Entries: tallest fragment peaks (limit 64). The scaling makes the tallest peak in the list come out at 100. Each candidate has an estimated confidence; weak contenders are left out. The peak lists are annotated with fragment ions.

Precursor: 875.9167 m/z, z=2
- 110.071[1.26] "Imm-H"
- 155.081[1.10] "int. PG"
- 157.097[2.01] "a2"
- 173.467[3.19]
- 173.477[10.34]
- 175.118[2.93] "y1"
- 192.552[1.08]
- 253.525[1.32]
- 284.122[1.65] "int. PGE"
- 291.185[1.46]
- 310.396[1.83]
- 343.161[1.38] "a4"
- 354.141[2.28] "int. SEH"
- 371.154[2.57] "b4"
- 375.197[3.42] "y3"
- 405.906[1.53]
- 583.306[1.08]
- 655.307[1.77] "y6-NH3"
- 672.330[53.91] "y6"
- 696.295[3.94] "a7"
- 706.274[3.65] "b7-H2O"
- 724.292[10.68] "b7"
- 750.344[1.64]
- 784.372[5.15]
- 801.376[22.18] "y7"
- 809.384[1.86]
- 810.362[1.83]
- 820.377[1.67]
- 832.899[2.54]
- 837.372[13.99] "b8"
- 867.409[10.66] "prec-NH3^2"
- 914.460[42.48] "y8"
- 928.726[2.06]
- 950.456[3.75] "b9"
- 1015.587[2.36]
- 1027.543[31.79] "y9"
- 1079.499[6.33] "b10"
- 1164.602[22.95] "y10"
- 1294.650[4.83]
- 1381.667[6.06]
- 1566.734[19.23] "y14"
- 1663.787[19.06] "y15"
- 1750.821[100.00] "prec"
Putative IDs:
  SPGESEHLLEPAEAER 0.99
Modified residues: none | Chemical formula: C73H115N21O29 | Calculated monoisotopic mass: 1749.8170 Da | Error: +1.1 ppm | Matched intensity: 88% | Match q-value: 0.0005 | Source protein: Tumor necrosis factor receptor superfamily member 10B (TNFRSF10B, O14763) | Protein's organism: Homo sapiens | Measured neutral mass: 1749.819 Da

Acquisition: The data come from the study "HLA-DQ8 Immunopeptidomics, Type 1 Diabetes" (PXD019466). The biological material was derived from Homo sapiens. Conditions of this sample: material: B lymphoblastoid cells (EBV-transformed), HLA-DQ8 immunopurified peptides; extract: anti-HLA-DQ immunoaffinity, acid elution. A protease was not used on the sample before the peptides were measured. Spectra were acquired on Orbitrap Fusion.